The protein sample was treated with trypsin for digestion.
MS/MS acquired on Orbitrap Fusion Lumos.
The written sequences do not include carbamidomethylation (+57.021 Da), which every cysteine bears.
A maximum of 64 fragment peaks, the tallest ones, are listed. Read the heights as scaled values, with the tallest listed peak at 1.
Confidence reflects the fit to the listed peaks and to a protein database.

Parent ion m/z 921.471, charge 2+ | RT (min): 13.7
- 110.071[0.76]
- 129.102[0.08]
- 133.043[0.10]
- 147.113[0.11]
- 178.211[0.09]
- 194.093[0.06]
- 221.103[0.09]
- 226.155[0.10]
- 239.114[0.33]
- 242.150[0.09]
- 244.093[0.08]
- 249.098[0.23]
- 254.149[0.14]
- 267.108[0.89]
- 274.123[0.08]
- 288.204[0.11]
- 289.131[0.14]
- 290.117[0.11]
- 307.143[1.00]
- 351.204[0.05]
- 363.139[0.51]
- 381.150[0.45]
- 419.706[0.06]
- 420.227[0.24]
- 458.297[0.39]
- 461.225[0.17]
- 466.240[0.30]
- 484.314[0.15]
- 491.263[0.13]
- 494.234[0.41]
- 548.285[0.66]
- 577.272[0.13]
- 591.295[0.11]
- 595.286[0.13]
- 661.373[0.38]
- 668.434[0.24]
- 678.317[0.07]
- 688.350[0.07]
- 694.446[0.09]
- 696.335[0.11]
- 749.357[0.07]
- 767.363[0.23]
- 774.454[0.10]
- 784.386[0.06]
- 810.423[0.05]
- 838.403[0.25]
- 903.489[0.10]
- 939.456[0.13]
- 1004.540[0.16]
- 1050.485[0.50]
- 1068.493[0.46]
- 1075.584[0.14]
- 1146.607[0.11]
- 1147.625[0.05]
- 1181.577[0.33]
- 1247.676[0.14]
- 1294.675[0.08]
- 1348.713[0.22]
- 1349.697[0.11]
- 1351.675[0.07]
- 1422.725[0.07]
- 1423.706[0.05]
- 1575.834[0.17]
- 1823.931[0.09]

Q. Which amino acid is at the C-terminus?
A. Residue: lysine (K).

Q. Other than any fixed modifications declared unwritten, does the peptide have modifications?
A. None to report.

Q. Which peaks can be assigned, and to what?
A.
y_1 +K: 147.113
y_2 +C: 307.143
y_3 +I: 420.227
y_4 +A: 491.263
y_5 +G: 548.285
y_6 +I: 661.373
y_7 +I: 774.454
y_8 +E: 903.489
y_9 +T: 1004.540
y_10 +A: 1075.584
y_11 +A: 1146.607
y_12 +T: 1247.676
y_13 +T: 1348.713
y_15 +NI: 1575.834
b_2 +HE: 267.108
b_3 +N: 381.150
b_4 +I: 494.234
b_5 +T: 595.286
b_6 +T: 696.335
b_7 +A: 767.363
b_8 +A: 838.403
b_8++: 419.706
b_9 +T: 939.456
b_10 +E: 1068.493
b_11 +I: 1181.577
b_11++: 591.295
b_12 +I: 1294.675
b_13 +G: 1351.675
b_14 +A: 1422.725
y_1-H2O: 129.102
y_2-H2O: 289.131
y_2-NH3: 290.117
b_2-H2O: 249.098
b_3-H2O: 363.139
b_5-H2O: 577.272
b_6-H2O: 678.317
b_7-H2O: 749.357
b_9-H2O++: 461.225
b_10-H2O: 1050.485
a_2: 239.114
a_4: 466.240
internal-IGA: 242.150
internal-EN: 244.093
internal-IC: 274.123
immonium H: 110.071
immonium C(cam): 133.043

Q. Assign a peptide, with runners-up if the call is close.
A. HENITTAATEIIGAICK (confidence 99%)

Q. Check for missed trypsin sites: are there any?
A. No, none.